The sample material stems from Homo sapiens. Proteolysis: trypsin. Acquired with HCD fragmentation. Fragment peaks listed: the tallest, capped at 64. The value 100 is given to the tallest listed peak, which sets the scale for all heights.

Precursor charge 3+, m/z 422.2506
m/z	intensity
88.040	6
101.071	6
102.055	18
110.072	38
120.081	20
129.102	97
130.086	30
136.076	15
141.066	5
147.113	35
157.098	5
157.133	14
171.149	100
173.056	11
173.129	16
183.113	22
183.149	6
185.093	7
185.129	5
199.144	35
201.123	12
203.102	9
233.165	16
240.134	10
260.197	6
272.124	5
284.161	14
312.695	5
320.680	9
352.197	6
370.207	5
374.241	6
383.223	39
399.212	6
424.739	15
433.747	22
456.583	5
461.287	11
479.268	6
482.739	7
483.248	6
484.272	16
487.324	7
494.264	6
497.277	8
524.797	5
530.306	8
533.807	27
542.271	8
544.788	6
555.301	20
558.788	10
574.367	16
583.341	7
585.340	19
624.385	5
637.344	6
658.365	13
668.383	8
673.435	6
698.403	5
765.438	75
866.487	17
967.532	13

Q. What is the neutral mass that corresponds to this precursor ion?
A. It comes to 1263.730 Da, via (m/z − 1.00728) × 3.

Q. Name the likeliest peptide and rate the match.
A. VVVTTPLHRDK
How sure: 99%

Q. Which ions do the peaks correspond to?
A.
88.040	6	Imm-D
101.071	6	?
102.055	18	?
110.072	38	Imm-H
120.081	20	?
129.102	97	y1-H2O
130.086	30	y1-NH3
136.076	15	?
141.066	5	?
147.113	35	y1
157.098	5	?
157.133	14	?
171.149	100	a2
173.056	11	?
173.129	16	internal VT-CO
183.113	22	internal VT-H2O
183.149	6	?
185.093	7	internal TT-H2O
185.129	5	?
199.144	35	b2
201.123	12	internal VT
203.102	9	internal TT
233.165	16	?
240.134	10	?
260.197	6	?
272.124	5	?
284.161	14	?
312.695	5	?
320.680	9	?
352.197	6	?
370.207	5	?
374.241	6	?
383.223	39	y6++
399.212	6	?
424.739	15	y7-H2O++
433.747	22	y7++
456.583	5	?
461.287	11	?
479.268	6	?
482.739	7	?
483.248	6	?
484.272	16	y8++
487.324	7	?
494.264	6	?
497.277	8	?
524.797	5	y9-H2O++
530.306	8	?
533.807	27	y9++
542.271	8	?
544.788	6	?
555.301	20	y4
558.788	10	?
574.367	16	?
583.341	7	y10++
585.340	19	?
624.385	5	?
637.344	6	?
658.365	13	?
668.383	8	y5
673.435	6	?
698.403	5	?
765.438	75	y6
866.487	17	y7
967.532	13	y8

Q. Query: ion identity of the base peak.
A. It is a2 at m/z 171.149: the first 2 residues (VV), charge 1+, minus CO.